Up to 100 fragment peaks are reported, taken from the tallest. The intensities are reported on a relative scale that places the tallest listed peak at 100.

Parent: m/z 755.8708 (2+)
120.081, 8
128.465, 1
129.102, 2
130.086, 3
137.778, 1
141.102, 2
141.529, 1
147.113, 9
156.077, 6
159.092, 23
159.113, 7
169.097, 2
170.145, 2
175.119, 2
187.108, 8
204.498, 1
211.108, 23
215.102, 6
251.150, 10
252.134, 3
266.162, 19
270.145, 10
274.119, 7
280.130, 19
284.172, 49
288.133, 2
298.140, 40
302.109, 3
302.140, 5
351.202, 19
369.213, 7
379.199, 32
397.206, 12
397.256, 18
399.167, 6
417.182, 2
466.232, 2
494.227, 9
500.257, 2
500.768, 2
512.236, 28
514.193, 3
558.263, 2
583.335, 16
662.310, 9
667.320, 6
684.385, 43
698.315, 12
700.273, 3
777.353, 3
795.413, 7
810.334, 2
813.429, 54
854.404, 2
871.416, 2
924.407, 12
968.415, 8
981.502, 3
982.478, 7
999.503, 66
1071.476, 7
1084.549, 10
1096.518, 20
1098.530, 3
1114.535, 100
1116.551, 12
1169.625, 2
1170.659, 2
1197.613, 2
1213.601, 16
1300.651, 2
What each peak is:
* 1114.535 = y8
* 999.503 = y7
* 813.429 = y6
* 284.172 = y2
* 684.385 = y5
* 298.140 = b3
* 379.199 = b4-H2O
* 512.236 = b5
* 211.108 = b2
* 159.092 = imm W
* 1096.518 = y8-H2O
* 280.130 = b3-H2O
* 266.162 = y2-H2O
* 397.256 = y3
* 583.335 = y4
* 1213.601 = y9
* 698.315 = b6
* 397.206 = b4
* 270.145 = a3
* 251.150 = internal LH
* 494.227 = b5-H2O
* 147.113 = y1
* 187.108 = internal SV
* 369.213 = a4
* 795.413 = y6-H2O
* 982.478 = y7-NH3
* 159.113 = internal SV-CO
* 215.102 = internal VD
* 130.086 = y1-NH3
* 981.502 = y7-H2O
* 500.257 = y7^2
* 288.133 = internal TW
* 129.102 = y1-H2O
* 810.334 = b7-NH3
* 169.097 = internal SV-H2O
Putative peptide: LN(-nh3)SVDWETWLHK
Conf.: fair
Precursor neutral mass: 1509.727 Da

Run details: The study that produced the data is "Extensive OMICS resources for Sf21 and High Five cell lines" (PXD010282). The study's record names Spodoptera frugiperda and Trichoplusia ni. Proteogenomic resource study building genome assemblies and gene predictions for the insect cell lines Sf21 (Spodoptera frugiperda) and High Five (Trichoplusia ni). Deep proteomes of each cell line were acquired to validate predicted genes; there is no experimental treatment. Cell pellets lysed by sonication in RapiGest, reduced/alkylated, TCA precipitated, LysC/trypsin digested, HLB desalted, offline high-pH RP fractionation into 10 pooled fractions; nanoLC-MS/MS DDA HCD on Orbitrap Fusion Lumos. Sample conditions: strain: High Five; material: cells; extract: tryptic peptides, high pH reversed-phase prefractionated; method: MaxQuant Andromeda peak list, HCD FTMS. Peptides were generated by digestion with trypsin. Fragments with a clear isotope pattern were recalculated as singly charged ions.